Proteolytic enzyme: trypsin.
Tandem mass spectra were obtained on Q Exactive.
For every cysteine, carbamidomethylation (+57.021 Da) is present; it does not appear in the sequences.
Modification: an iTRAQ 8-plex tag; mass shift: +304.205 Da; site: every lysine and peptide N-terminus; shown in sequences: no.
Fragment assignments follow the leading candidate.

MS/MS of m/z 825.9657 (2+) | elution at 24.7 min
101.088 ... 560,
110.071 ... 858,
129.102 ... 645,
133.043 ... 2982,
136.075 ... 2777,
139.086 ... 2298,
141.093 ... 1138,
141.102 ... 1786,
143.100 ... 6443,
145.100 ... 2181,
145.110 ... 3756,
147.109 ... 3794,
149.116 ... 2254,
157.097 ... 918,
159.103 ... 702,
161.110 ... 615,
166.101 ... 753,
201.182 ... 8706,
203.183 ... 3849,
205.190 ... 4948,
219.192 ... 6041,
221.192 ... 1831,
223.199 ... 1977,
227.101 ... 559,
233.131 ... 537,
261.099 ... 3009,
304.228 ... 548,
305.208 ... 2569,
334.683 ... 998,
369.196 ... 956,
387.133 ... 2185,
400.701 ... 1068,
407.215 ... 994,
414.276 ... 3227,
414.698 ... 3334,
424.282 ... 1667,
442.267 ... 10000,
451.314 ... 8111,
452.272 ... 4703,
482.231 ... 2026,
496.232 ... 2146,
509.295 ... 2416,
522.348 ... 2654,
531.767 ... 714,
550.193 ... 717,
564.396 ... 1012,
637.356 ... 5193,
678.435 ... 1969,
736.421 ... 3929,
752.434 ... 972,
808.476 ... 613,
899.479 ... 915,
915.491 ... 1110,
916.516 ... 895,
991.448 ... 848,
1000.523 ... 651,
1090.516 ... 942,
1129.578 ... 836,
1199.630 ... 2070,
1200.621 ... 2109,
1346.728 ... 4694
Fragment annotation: 451.31 [y1], 637.36 [b3], 452.27 [b1], 736.42 [b4], 136.08 [immonium Y], 522.35 [y2], 305.21 [whole tag], 509.30 [b2], 1200.62 [b8], 1199.63 [y8], 424.28 [a1], 915.49 [y5], 752.43 [y4], 899.48 [b5], 1129.58 [b7], 1000.52 [b6]
Rank 1: FGQVYTEAK
Confidence: 99%
Lower-ranked matches: n/a
Modified residues: only the fixed ones
Calculated mass: 1649.9238 Da
Error: -4.2 ppm
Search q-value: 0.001
Observed mass: 1649.917 Da
Residues the ladder does not order: none